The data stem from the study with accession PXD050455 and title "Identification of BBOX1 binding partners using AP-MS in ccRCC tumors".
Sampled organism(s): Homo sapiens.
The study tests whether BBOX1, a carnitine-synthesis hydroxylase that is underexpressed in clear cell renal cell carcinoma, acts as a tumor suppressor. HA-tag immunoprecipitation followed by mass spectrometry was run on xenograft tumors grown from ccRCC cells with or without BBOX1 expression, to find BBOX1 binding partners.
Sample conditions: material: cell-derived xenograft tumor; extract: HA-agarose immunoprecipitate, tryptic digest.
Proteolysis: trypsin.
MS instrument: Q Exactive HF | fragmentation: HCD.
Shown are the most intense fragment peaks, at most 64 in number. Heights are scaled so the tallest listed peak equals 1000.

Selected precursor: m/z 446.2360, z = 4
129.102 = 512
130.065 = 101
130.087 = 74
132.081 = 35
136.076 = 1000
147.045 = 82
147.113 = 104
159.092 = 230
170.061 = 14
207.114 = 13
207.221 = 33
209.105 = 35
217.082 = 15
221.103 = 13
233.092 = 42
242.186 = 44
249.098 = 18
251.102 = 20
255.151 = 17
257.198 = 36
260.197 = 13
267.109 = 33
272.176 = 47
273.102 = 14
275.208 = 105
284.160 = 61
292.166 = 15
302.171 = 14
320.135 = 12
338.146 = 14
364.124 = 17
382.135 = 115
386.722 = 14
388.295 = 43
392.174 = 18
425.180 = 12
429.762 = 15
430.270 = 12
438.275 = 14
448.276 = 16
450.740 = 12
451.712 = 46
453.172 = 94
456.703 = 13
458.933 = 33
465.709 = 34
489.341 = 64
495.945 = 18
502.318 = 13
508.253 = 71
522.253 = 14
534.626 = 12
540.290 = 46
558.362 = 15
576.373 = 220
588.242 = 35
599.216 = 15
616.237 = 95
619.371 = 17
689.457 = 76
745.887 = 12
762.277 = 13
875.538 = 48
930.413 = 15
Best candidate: YDEHAYKWLSTLKK 0.99
PTMs: none | Theoretical neutral mass: 1780.9148 Da | Error: +0.0 ppm | Explained intensity: 81% | From protein: Gamma-butyrobetaine dioxygenase (BBOX1, O75936) | Protein positions: 133-146 | Taxon: Homo sapiens | Observed mass: 1780.915 Da
Peak annotations:
147.113,y_1 +K
275.208,y_2 +K
388.295,y_3 +L
489.341,y_4 +T
576.373,y_5 +S
689.457,y_6 +L
875.538,y_7 +W
438.275,y_7^2
502.318,y_8^2 +K
619.371,y_10^2 +AY
458.933,y_11^3 +H
540.290,y_13^3 +DE
273.102,b_4^2
616.237,b_5 +A
129.102,y_1-18
130.087,y_1-17
257.198,y_2-18
558.362,y_5-18
429.762,y_7-17^2
251.102,a_2
588.242,a_5
209.105,int(HA)
242.186,int(LK)
249.098,int(EH-18)
267.109,int(EH)
284.160,int(LST-18)
292.166,int(YK)
302.171,int(LST)
320.135,int(EHA-18)
338.146,int(EHA)
364.124,int(DEH-18)
382.135,int(DEH)
430.270,int(STLK)
453.172,int(DEHA)
136.076,imm Y
159.092,imm W